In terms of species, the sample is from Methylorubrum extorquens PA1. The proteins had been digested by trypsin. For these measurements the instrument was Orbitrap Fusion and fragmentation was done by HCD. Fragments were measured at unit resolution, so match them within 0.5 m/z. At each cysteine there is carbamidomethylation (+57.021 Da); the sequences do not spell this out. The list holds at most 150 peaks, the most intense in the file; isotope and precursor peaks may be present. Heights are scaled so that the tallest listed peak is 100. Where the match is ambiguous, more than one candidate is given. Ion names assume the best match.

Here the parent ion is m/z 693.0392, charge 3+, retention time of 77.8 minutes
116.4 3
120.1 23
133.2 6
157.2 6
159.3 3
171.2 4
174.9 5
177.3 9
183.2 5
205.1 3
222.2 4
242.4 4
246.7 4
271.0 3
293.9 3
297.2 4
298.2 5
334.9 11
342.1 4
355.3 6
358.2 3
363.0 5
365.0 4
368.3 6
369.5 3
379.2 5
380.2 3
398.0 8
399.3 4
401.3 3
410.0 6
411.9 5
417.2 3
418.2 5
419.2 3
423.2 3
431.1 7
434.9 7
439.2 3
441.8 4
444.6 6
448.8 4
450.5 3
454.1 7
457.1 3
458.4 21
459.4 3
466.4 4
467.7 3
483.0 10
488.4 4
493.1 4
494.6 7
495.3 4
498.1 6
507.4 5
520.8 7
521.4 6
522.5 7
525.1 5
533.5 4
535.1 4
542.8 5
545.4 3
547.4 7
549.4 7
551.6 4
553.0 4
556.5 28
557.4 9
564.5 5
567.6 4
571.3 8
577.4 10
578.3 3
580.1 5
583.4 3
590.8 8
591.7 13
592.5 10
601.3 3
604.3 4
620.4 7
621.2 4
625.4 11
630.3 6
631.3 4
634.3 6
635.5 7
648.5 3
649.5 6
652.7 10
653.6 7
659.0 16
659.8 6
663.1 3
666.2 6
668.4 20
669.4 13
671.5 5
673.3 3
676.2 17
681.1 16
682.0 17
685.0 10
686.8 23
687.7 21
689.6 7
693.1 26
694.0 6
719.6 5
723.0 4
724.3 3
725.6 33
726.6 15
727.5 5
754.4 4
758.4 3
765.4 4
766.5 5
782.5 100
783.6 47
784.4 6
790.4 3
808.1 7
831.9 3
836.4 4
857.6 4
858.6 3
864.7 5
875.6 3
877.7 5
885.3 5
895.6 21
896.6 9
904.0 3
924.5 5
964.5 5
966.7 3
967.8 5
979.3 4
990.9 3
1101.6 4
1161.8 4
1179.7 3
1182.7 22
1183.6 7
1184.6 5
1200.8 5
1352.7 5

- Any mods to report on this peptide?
  Modifications to report: none.

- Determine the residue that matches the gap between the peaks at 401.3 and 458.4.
  The residue mass of glycine (G) is 57.0, which matches the gap of 57.1.

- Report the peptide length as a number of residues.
  Length: 21 residues.

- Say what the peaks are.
  401.3 is y3 | 458.4 is y4 | 571.3 is y5 | 668.4 is y6 | 334.9 is y6^2+ | 725.6 is y7 | 782.5 is y8 | 895.6 is y9 | 966.7 is y10 | 625.4 is y19^3+ | 205.1 is b2 | 556.5 is b11^2+ | 1182.7 is b12 | 591.7 is b12^2+ | 1352.7 is b14 | 120.1 is imm F | 459.4 is y4 M+1 | 726.6 is y7 M+1 | 783.6 is y8 M+1 | 896.6 is y9 M+1 | 1183.6 is b12 M+1

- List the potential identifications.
  1) GFCVGHVGPEAAIGGPIGLLR: 0.99

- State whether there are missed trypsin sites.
  Count: 0.

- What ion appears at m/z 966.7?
  m/z: 966.7 | Ion: y10 | Description: the last 10 residues (AIGGPIGLLR), charge 1+